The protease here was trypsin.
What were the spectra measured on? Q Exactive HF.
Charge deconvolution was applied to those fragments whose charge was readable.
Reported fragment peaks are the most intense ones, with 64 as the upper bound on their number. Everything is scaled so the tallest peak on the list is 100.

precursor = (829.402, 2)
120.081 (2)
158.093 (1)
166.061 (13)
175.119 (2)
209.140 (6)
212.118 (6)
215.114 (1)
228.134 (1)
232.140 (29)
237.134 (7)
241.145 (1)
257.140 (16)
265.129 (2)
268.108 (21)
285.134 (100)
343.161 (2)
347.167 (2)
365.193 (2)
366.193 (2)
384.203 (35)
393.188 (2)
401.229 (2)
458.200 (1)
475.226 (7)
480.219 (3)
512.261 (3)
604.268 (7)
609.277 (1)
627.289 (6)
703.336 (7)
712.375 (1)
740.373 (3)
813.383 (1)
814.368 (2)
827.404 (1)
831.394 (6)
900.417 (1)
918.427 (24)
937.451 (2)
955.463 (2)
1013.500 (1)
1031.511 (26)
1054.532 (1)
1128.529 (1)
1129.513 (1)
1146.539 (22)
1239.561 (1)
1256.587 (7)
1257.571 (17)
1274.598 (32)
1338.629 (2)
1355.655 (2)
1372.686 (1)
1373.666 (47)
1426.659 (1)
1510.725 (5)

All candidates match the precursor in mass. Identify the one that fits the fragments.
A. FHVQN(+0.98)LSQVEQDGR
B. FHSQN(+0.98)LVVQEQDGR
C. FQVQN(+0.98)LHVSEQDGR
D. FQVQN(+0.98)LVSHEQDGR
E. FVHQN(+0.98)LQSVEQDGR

Option A. Matching the b and y ions to the spectrum gives 22 for A, 12 for B, 8 for C, 8 for D and 18 for E.

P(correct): 0.99
Fragment annotation:
immonium F 120.081
y1-NH3 158.093
y1 175.119
int(HV-CO) 209.140
y2-NH3 215.114
int(VQ) 228.134
y2 232.140
int(HV) 237.134
a2 257.140
b2 285.134
int(VQN(+0.98)) 343.161
y3 347.167
int(HVQ) 365.193
b3-H2O 366.193
b3 384.203
y4-NH3 458.200
y4 475.226
int(HVQN(+0.98)) 480.219
b4 512.261
y5 604.268
b5-H2O 609.277
b5 627.289
y6 703.336
a6 712.375
b6 740.373
y7-H2O 813.383
y7-NH3 814.368
b7 827.404
y7 831.394
y8-H2O 900.417
y8 918.427
b8-H2O 937.451
b8 955.463
y9-H2O 1013.500
y9 1031.511
b9 1054.532
y10-H2O 1128.529
y10-NH3 1129.513
y10 1146.539
y11-H2O 1256.587
y11-NH3 1257.571
y11 1274.598
y12-H2O 1355.655
y12 1373.666
b12 1426.659
y13 1510.725